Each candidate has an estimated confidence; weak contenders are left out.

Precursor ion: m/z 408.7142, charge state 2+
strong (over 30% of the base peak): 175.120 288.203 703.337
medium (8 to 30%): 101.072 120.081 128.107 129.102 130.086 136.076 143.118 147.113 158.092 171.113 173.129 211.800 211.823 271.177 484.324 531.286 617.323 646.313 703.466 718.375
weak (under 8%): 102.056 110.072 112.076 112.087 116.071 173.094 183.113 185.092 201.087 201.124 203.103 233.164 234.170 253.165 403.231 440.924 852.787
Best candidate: IGDQDLR
Probability: 0.99
Mods: none
Elemental formula: C33H57N11O13
Theoretical neutral mass: 815.4137 Da
Mass error: +0.1 ppm
Cleavages seen: 6 of 6
Source protein: Cell division topological specificity factor (minE, Q0KFI5)
Protein positions: 57-63
Species: Cupriavidus necator
Observed mass: 815.414 Da
Marked peaks:
ion	m/z
y1 +R	175.120
y2 +L	288.203
y3 +D	403.231
y4 +Q	531.286
y5 +D	646.313
y6 +G	703.337
b2 +IG	171.113
y1-NH3	158.092
y2-NH3	271.177
a2	143.118
immonium Q	101.072
immonium R-NH3	112.087

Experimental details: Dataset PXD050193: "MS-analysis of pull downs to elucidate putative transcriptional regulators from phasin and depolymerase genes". The sample was obtained from Cupriavidus necator H16. Sample conditions: strain: Re2058/pCB113 (derived from H16); material: promoter pull-down eluate from crude protein extract; medium: mineral salts medium with canola oil and urea; treatment: promoter DNA pull-down. Proteins were cut into peptides with trypsin. Source instrument: Q Exactive HF. Fragment peaks have been charge-reduced to 1+ wherever their charge could be determined.